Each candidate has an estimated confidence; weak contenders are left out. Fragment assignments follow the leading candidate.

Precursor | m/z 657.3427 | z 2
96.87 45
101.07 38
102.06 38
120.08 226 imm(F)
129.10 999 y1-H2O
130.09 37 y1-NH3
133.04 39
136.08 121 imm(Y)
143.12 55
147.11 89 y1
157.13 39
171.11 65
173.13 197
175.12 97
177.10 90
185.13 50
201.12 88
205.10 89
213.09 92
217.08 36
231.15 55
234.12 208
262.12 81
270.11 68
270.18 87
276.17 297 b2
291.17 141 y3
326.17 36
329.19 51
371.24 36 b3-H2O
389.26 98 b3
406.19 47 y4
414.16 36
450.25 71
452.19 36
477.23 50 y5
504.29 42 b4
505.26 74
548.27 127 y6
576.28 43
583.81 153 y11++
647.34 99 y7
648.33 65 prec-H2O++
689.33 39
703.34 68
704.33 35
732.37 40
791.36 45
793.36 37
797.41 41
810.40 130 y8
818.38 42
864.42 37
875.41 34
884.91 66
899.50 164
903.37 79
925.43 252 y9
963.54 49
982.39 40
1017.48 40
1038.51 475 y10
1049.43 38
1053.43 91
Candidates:
* FKLDYVAADGSK 99%
Elemental formula: C60H92N14O19 | Calculated monoisotopic mass: 1312.6663 Da | Explained intensity: 55% | Cleavages seen: 10 of 11 | Neutral mass: 1312.671 Da | Order taken from the database: G10-S11

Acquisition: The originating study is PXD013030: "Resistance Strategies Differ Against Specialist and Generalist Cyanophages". Conditions of this sample: organism: Synechococcus; treatment: cyanophage infection. The proteins had been digested by trypsin. Instrument: Q Exactive, HCD.